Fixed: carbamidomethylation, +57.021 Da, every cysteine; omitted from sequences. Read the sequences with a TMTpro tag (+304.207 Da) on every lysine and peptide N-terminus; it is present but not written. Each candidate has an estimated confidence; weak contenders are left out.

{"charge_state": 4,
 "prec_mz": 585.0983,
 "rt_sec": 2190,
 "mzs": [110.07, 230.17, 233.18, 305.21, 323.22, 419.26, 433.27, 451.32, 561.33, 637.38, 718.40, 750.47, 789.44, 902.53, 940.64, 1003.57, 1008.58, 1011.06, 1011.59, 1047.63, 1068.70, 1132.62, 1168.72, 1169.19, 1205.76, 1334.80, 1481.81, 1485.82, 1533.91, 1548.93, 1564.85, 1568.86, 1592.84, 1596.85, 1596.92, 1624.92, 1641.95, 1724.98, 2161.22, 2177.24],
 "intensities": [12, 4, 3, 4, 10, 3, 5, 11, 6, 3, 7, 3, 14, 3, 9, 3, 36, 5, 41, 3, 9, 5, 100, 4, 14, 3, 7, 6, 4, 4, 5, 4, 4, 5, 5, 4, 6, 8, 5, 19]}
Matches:
1. QQLDLTEHQGKK, 0.99
Modified residues: only the fixed ones
Molecular formula: C84[13C]21H176N22[15N]6O30
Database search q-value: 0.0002
Protein match: Golgin A3 (Golga3, D3ZLD5)
Taxon: Rattus norvegicus
Neutral mass: 2336.364 Da
Order not shown by the fragments: L3-D4, G10-K11
Identified fragments: 110.07 H immonium, 305.21 whole tag, 433.27 b1, 451.32 y1, 561.33 b2, 789.44 b4, 902.53 b5, 940.64 y3, 1003.57 b6, 1068.70 y4, 1132.62 b7, 1169.19 parent++, 1205.76 y5, 1334.80 y6, 1548.93 y8

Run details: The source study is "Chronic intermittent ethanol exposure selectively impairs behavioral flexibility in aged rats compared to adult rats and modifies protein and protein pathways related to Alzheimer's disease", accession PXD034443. The sample under study is from Rattus norvegicus. Experimental condition: material: hippocampus; time: aged (70 weeks old at start); tmt mix: ethanol gavage and water gavage rats; fraction: 17. The digesting enzyme was trypsin. Note that the instrument was Q Exactive HF.